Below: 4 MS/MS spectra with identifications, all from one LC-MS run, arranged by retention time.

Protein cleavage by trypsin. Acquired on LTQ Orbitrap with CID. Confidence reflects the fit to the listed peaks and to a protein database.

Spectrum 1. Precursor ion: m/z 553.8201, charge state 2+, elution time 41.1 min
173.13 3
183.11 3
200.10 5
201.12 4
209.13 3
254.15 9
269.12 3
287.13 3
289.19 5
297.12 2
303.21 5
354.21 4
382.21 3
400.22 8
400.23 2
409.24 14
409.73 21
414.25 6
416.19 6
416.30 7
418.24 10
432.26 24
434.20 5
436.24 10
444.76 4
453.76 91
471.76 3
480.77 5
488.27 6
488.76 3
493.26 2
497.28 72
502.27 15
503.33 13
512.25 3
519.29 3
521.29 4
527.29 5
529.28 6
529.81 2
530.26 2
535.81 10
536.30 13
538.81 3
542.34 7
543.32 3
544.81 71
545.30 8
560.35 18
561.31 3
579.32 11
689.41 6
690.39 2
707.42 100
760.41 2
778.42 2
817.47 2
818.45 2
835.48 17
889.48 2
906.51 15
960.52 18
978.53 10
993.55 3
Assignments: 303.21 = y2, 416.30 = y3, 503.33 = y4, 560.35 = y5, 707.42 = y6, 354.21 = y6++, 835.48 = y7, 418.24 = y7++, 906.51 = y8, 453.76 = y8++, 993.55 = y9, 497.28 = y9++, 201.12 = b2, 400.22 = b4, 960.52 = b9, 480.77 = b9++, 542.34 = y5-H2O, 543.32 = y5-NH3, 689.41 = y6-H2O, 690.39 = y6-NH3, 817.47 = y7-H2O, 818.45 = y7-NH3, 409.24 = y7-H2O++, 409.73 = y7-NH3++, 889.48 = y8-NH3, 444.76 = y8-H2O++, 488.27 = y9-H2O++, 488.76 = y9-NH3++, 183.11 = b2-H2O, 254.15 = b3-H2O, 382.21 = b4-H2O, 529.28 = b5-H2O, 530.26 = b5-NH3, 471.76 = b9-H2O++, 173.13 = a2, 544.81 = p-H2O++, 545.30 = p-NH3++, 200.10 = int. AQ, 269.12 = int. SAQ-H2O, 287.13 = int. SAQ, 414.25 = int. GSLR, 434.20 = int. SAQF
Best candidate: LSAQFGSLRK - very high
Modifications: none; Bonds covered: 9 of 9; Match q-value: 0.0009

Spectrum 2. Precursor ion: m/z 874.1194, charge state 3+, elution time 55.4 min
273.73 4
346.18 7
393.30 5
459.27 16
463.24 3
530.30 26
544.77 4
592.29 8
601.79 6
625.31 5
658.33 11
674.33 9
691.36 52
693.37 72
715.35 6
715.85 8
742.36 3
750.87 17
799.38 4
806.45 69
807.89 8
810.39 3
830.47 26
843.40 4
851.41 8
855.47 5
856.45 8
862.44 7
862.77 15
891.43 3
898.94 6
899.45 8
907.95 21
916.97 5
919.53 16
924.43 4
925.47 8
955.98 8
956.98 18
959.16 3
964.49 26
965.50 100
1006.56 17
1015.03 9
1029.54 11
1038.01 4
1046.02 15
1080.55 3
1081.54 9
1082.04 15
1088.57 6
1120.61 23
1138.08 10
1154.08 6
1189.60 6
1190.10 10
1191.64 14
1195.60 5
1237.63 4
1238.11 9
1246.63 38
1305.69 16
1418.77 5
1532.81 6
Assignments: 346.18 = y3, 459.27 = y4, 530.30 = y5, 693.37 = y6, 806.45 = y7, 919.53 = y8, 1006.56 = y9, 1120.61 = y10, 1191.64 = y11, 1305.69 = y12, 1418.77 = y13, 1532.81 = y14, 916.97 = y16++, 965.50 = y17++, 1015.03 = y18++, 1088.57 = y19++, 1154.08 = y20++, 1189.60 = y21++, 1246.63 = y22++, 592.29 = b5, 691.36 = b6, 925.47 = b8, 463.24 = b8++, 544.77 = b9++, 601.79 = b10++, 658.33 = b11++, 715.35 = b12++, 750.87 = b13++, 807.89 = b14++, 851.41 = b15++, 907.95 = b16++, 964.49 = b17++, 1046.02 = b18++, 1081.54 = b19++, 1138.08 = b20++, 956.98 = y17-NH3++, 1237.63 = y22-H2O++, 1238.11 = y22-NH3++, 674.33 = b6-NH3, 742.36 = b13-NH3++, 799.38 = b14-NH3++, 898.94 = b16-H2O++, 899.45 = b16-NH3++, 955.98 = b17-NH3++, 625.31 = int. PHYNL, 715.85 = b12++ isotope, 1082.04 = b19++ isotope, 1190.10 = y21++ isotope
Best candidate: KNAMFVPHYNLNANSIIYALNGR - very high
Modifications: none; Bonds covered: 20 of 22; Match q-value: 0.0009

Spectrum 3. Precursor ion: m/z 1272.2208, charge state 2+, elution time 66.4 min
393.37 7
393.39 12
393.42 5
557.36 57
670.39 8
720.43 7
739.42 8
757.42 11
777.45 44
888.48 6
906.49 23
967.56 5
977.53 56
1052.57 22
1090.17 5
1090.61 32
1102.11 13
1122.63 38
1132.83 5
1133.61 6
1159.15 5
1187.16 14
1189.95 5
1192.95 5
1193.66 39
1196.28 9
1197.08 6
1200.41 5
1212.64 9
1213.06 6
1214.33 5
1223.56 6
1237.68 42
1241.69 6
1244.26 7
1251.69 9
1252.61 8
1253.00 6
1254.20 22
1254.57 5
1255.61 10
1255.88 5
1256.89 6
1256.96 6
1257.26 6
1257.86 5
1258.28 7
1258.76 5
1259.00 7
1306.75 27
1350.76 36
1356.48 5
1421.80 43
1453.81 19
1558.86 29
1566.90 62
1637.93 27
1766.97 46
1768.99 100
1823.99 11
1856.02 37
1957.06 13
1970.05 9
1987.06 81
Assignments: 557.36 = y5, 720.43 = y6, 777.45 = y7, 906.49 = y8, 977.53 = y9, 1090.61 = y10, 1237.68 = y11, 1350.76 = y12, 1421.80 = y13, 1558.86 = y14, 1768.99 = y16, 1856.02 = y17, 1957.06 = y18, 1052.57 = y19++, 1102.11 = y20++, 1187.16 = y22++, 1122.63 = b11, 1193.66 = b12, 1306.75 = b13, 1453.81 = b14, 1566.90 = b15, 1637.93 = b16, 1766.97 = b17, 1823.99 = b18, 1987.06 = b19, 888.48 = y8-H2O, 670.39 = b7-H2O, 757.42 = b8-H2O, 967.56 = b10-H2O, 1133.61 = b22-H2O++
Best candidate: GIGLVFTSPLHALFIAEGYPLSIK - very high
Modifications: none; Bonds covered: 16 of 23; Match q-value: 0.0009

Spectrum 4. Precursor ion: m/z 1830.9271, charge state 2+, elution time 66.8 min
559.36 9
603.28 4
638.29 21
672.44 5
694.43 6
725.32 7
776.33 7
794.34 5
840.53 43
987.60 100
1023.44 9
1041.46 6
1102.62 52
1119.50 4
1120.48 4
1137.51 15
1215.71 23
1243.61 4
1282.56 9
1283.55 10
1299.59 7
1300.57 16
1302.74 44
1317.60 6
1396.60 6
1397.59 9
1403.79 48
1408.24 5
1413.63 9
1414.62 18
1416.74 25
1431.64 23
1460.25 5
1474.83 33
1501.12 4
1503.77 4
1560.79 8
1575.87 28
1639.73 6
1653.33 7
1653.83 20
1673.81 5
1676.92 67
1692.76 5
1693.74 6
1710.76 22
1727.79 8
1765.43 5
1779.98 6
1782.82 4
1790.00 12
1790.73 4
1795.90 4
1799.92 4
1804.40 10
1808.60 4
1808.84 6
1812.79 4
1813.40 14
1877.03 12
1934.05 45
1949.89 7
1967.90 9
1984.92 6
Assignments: 559.36 = y4, 672.44 = y5, 840.53 = y7, 987.60 = y8, 1102.62 = y9, 1215.71 = y10, 1302.74 = y11, 1403.79 = y12, 1474.83 = y13, 1575.87 = y14, 1676.92 = y15, 1790.00 = y16, 1877.03 = y17, 1934.05 = y18, 1416.74 = y26++, 1460.25 = y27++, 1503.77 = y28++, 1560.79 = y29++, 1653.33 = y31++, 1041.46 = b10, 1317.60 = b12, 1431.64 = b13, 1727.79 = b16, 1984.92 = b19, 1408.24 = y26-NH3++, 638.29 = b6-NH3, 725.32 = b7-NH3, 1023.44 = b10-H2O, 1137.51 = b11-NH3, 1299.59 = b12-H2O, 1300.57 = b12-NH3, 1413.63 = b13-H2O, 1414.62 = b13-NH3, 1639.73 = b15-NH3, 1710.76 = b16-NH3, 1967.90 = b19-NH3, 603.28 = int. PDIYN, 694.43 = int. PALWLL, 1653.83 = y31++ isotope
Best candidate: QNIGQNSSPDIYNPQAGSITTATSLDFPALWLLK - very high
Modifications: none; Bonds covered: 22 of 33; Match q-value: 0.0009